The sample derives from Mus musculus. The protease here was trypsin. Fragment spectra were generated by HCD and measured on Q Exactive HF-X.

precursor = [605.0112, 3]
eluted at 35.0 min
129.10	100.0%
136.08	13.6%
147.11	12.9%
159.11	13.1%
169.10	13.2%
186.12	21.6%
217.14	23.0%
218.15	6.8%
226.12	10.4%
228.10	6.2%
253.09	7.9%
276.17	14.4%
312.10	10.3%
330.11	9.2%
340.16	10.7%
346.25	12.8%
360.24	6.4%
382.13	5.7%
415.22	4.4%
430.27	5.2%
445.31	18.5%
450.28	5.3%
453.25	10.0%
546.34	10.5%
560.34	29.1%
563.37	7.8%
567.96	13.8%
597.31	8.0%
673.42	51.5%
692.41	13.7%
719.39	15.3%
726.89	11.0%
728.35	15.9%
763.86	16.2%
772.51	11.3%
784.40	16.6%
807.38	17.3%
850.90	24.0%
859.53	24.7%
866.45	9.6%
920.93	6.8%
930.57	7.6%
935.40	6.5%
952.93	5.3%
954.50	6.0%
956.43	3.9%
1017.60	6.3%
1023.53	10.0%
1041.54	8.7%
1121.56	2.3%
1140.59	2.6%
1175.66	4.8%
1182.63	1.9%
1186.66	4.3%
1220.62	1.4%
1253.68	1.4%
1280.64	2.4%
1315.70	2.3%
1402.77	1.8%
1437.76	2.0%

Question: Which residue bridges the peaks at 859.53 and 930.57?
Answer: Taking the difference yields 71.04, in agreement with alanine (A), residue mass 71.04.

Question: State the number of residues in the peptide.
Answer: Length: 18 residues.

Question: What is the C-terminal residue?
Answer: Lysine, K.

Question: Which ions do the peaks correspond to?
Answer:
m/z 147.11: y1+
m/z 218.15: y2+
m/z 346.25: y3+
m/z 445.31: y4+
m/z 560.34: y5+
m/z 673.42: y6+
m/z 859.53: y8+
m/z 430.27: y8++
m/z 930.57: y9+
m/z 1017.60: y10+
m/z 1175.66: y12+
m/z 186.12: b2+
m/z 954.50: b10+
m/z 1041.54: b11+
m/z 1140.59: b12+
m/z 1253.68: b13+
m/z 129.10: y1-H2O+
m/z 169.10: b2-NH3+
m/z 1023.53: b11-H2O+
m/z 340.16: internal PQN
m/z 415.22: internal SVLD
m/z 453.25: internal PQNL

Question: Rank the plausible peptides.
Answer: {"GKPQNLSASASVLDVKAK": "99%"}

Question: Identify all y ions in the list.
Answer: y1, y2, y3, y4, y5, y6, y8, y9, y10 and y12.

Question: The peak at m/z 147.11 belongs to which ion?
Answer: m/z 147.11 is identified as y1+, representing the last residue (K), charge 1+.